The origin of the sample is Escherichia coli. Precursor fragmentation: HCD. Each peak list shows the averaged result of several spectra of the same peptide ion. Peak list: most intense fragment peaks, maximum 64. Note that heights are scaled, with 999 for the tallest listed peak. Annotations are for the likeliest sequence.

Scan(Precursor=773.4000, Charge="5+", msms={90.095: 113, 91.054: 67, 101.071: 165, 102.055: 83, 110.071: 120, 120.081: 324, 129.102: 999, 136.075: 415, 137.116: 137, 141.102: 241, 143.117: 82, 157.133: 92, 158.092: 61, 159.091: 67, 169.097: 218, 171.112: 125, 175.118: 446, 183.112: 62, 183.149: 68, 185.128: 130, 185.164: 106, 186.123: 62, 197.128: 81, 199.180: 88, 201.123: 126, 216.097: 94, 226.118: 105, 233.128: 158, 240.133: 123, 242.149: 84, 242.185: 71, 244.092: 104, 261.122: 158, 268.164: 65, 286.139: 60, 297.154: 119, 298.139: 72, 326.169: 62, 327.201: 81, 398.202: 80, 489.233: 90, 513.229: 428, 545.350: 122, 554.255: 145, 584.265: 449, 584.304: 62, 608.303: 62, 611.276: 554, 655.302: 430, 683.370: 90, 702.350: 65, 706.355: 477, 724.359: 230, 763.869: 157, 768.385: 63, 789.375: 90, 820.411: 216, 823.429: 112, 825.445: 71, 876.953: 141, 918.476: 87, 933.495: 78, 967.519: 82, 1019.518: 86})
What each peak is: 175.118 (y1 +R); 554.255 (y4 +YTD); 611.276 (y5 +G); 724.359 (y6 +L); 823.429 (y7 +V); 825.445 (b8); 967.519 (b10 +AA); 158.092 (y1-NH3); 706.355 (y6-H2O); 268.164 (b3-H2O); 326.169 (internal LDP); 398.202 (internal PKDG); 584.304 (internal PKDGSV); 101.071 (imm(Q)); 102.055 (imm(E)); 136.075 (imm(Y))
What it could be:
1) ATLKPEGQAALDQLYSQLSN(+0.98)LDPKDGSVVVLGYTDR 60%